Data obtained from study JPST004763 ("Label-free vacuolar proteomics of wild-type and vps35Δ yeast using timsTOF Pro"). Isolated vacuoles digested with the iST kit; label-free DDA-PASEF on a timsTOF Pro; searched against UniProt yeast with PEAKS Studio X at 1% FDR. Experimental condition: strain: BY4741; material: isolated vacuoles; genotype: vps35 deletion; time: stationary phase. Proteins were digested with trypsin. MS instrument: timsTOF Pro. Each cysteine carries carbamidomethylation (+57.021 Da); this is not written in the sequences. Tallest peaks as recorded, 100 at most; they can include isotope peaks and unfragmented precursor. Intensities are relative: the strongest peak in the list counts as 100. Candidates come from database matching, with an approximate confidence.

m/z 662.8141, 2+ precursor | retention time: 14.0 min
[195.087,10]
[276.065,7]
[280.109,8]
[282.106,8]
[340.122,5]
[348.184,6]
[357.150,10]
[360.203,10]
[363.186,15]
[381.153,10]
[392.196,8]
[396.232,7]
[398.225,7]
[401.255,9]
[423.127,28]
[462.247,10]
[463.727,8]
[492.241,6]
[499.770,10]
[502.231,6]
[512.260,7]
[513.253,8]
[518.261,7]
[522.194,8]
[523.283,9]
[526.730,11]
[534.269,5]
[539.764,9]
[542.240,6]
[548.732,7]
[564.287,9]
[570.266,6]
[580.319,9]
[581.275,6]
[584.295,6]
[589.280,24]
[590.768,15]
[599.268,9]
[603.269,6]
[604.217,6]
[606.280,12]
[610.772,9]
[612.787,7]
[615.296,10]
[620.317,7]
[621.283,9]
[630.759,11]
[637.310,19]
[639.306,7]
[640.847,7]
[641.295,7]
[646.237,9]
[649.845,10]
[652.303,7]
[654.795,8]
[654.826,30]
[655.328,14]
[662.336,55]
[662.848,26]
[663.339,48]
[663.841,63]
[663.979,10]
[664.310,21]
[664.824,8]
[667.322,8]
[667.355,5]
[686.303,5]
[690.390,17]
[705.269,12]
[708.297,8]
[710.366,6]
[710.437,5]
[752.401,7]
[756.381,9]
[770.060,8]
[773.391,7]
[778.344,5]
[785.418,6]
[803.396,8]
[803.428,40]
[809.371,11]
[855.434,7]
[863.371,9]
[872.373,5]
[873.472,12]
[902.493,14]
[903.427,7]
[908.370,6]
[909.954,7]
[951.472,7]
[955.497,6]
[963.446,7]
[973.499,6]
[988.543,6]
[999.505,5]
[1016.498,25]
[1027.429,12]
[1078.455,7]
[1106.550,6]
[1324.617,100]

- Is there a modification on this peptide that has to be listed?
  No, none.

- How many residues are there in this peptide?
  A total of 11 residues.

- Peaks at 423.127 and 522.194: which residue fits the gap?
  Spacing 99.067 -> valine (V), residue mass 99.068.

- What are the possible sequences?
  1. FCDVNNLVTDK (prob. 99%)

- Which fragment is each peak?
  a2 = 280.11; y3 = 363.19; b3 = 423.13; y4 = 462.25; b4 = 522.19; y10++ = 589.28; y7-H2O = 785.42; y7 = 803.43; b7 = 863.37; y8 = 902.49; y9-H2O = 999.51; prec = 1324.62

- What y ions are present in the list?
  y3, y4, y7, y8 and y10.

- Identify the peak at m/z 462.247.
  The identity of the m/z 462.247 peak is y4: the last 4 residues (VTDK), charge 1+.

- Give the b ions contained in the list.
  b3, b4 and b7.